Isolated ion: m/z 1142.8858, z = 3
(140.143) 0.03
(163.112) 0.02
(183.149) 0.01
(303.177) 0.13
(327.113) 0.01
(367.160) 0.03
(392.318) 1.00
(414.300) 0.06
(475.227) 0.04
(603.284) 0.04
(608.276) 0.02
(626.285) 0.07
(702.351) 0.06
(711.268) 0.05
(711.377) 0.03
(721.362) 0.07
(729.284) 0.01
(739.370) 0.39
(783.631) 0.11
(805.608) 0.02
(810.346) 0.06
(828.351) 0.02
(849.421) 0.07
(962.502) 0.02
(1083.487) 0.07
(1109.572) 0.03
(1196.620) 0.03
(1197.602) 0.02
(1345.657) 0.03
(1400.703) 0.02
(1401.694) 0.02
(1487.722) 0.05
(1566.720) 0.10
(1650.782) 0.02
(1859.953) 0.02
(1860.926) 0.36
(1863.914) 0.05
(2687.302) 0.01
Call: HSQTTAIPSC[Carbamidomethyl]PEGTVPLYSGFSFLFVQGN[Deamidated]QR
Match confidence: 0.98
Could also be: none found
Modifications: carbamidomethylation on C10 and deamidation on N29
Chemical formula: C153H228N40O48S
Mass error: +0.2 ppm
Intensity explained: 49%
Backbone bonds with an ion: 14 of 30
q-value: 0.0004
Protein match: Collagen alpha-3(IV) chain (COL4A3, Q01955)
Position in protein: 1451-1481
Organism: Homo sapiens
Observed mass: 3425.636 Da
Residues the ladder does not order: H1-A6, P8-C10, P11-V15, P16-L17, G20-S22, G28-N29, Q30-R31
Peak identities: y2 = 303.177; y4 = 475.227; y5 = 603.284; y6 = 702.351; y7 = 849.421; y8 = 962.502; y9 = 1109.572; y12 = 1400.703; y13 = 1487.722; y14 = 1650.782; y16 = 1860.926; b6 = 626.285; b7 = 739.370; b10 = 1083.487; b15 = 1566.720; b6-H2O = 608.276; b7-H2O = 721.362; a7 = 711.377

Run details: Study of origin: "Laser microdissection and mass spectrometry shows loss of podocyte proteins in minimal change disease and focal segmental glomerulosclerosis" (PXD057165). Material from Homo sapiens was analysed. Conditions of this sample: material: kidney glomeruli (laser-microdissected, FFPE biopsy); clinical group: minimal change disease. The peptides come from proteins digested with trypsin. Acquired on Q Exactive.